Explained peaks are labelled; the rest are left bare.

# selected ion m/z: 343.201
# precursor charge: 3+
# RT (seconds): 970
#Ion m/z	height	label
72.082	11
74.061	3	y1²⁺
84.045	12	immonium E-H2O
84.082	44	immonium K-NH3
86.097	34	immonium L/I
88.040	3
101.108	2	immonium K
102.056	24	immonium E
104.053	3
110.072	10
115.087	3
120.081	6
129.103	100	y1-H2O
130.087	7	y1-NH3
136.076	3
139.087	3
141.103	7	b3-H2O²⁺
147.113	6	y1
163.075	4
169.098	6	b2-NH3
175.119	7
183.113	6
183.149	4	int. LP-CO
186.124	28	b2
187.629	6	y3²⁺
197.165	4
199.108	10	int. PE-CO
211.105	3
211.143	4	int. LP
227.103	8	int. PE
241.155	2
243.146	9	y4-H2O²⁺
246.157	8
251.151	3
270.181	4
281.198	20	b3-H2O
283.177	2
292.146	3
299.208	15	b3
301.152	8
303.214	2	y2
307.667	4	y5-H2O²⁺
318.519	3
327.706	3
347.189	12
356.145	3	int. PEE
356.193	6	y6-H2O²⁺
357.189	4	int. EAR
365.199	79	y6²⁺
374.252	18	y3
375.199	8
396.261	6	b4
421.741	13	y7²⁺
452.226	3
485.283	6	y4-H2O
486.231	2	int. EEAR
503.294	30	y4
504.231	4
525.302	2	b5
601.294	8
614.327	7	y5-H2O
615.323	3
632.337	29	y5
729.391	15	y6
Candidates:
#1 GKLPEEARK [almost certain]
PTMs: none | Chemical formula: C44H78N14O14 | Monoisotopic mass: 1026.5822 Da | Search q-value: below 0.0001 | Precursor neutral mass: 1026.581 Da

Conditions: The sample was prepared from Mus musculus. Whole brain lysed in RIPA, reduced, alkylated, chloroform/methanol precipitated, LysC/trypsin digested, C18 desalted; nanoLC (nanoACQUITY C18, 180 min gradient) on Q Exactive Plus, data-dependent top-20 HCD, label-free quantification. Sample details: material: whole brain; genotype: wild type (Grb2 fl/fl control). Digestion: trypsin. Data were collected with HCD fragmentation on Q Exactive Plus.